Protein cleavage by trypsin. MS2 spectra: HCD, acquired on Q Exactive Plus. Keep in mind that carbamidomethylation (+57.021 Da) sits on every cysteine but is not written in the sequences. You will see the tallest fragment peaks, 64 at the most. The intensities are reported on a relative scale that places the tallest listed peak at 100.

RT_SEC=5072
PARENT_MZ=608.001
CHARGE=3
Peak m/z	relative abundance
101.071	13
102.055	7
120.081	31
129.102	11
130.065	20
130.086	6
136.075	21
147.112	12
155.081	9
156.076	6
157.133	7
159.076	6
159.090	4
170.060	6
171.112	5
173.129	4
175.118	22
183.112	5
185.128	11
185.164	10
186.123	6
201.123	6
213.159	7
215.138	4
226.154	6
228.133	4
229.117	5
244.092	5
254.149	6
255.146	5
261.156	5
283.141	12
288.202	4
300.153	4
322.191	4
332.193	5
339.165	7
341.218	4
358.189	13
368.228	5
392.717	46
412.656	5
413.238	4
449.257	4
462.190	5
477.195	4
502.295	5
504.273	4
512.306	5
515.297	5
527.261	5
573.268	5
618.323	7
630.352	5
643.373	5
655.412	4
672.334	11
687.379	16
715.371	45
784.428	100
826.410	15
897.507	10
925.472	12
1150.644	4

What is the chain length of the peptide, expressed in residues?
Length: 17 residues.

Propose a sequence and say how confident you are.
IAVEVCPGVIPGQLVDR, probability 99%

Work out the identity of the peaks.
mz,ion
175.12,y1
502.30,y4
630.35,y5
687.38,y6
784.43,y7
392.72,y7^2
897.51,y8
449.26,y8^2
1150.64,y11
185.13,b2
413.24,b4
512.31,b5
672.33,b6
826.41,b8
925.47,b9
157.13,a2
155.08,PG internal
171.11,AV internal
185.16,VI-28 internal
201.12,VE-28 internal
213.16,VI internal
229.12,VE internal
254.15,PGV internal
283.14,PGQ internal
300.15,AVE internal
341.22,QLV internal
101.07,imm Q
102.06,imm E